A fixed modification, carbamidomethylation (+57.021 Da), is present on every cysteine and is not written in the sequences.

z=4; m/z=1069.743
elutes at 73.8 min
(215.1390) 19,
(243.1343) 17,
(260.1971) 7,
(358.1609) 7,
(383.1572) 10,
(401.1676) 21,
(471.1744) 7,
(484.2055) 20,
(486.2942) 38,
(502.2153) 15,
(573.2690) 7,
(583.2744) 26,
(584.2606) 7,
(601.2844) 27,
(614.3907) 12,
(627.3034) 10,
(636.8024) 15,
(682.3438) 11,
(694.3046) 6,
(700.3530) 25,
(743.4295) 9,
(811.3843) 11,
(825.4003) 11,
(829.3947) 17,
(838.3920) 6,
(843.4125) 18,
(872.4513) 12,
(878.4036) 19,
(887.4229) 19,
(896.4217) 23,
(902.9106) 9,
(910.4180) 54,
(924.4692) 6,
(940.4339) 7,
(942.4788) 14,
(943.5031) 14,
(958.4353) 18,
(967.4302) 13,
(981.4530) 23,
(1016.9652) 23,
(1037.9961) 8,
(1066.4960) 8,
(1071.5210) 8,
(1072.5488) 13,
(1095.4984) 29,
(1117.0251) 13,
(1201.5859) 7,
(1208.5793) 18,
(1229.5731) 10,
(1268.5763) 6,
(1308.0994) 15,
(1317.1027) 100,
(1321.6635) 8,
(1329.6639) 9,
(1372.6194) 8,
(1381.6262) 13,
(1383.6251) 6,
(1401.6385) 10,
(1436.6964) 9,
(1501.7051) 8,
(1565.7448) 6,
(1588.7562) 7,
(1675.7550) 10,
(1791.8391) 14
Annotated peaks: 260.1971 (y2), 486.2942 (y4), 614.3907 (y5), 743.4295 (y6), 943.5031 (y8), 1072.5488 (y9), 1201.5859 (y10), 1329.6639 (y11), 1501.7051 (y13), 1675.7550 (y15), 838.3920 (y15^2), 902.9106 (y16^2), 967.4302 (y17^2), 1016.9652 (y18^2), 1066.4960 (y19^2), 1117.0251 (y20^2), 1268.5763 (y23^2), 1317.1027 (y24^2), 878.4036 (y24^3), 1381.6262 (y25^2), 243.1343 (b2), 843.4125 (b8), 942.4788 (b9), 1071.5210 (b10), 1401.6385 (b13), 958.4353 (y17-H2O^2), 1308.0994 (y24-H2O^2), 1372.6194 (y25-H2O^2), 825.4003 (b8-H2O), 924.4692 (b9-H2O), 1383.6251 (b13-H2O), 215.1390 (a2), 358.1609 (int(VEE)), 401.1676 (int(EPSS)), 502.2153 (int(PSSET)), 601.2844 (int(PSSETV))
Possible sequences: {"LEPSSETVVEESNLEPSSETVVEESSGDQEEAEEKPEIK": "almost certain"}
Modified residues: none; Elemental formula: C177H283N43O79; Backbone bonds with an ion: 23 of 38; From protein: Cytochrome c oxidase subunit 6b-1 (KIW84_022221, A0A9D4YBY6); Taxon: Pisum sativum

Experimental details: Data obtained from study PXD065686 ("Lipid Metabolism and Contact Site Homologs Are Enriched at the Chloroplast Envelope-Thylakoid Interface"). The sample is from Lathyrus oleraceus. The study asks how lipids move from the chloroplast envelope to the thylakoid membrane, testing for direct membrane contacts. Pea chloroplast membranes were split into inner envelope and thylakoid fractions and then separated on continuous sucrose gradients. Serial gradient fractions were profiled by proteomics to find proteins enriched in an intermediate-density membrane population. Sample conditions: material: chloroplast membrane fraction; extract: sucrose gradient membrane fraction, in-gel tryptic digest. Proteolysis: trypsin. The measurements were made on Orbitrap Eclipse.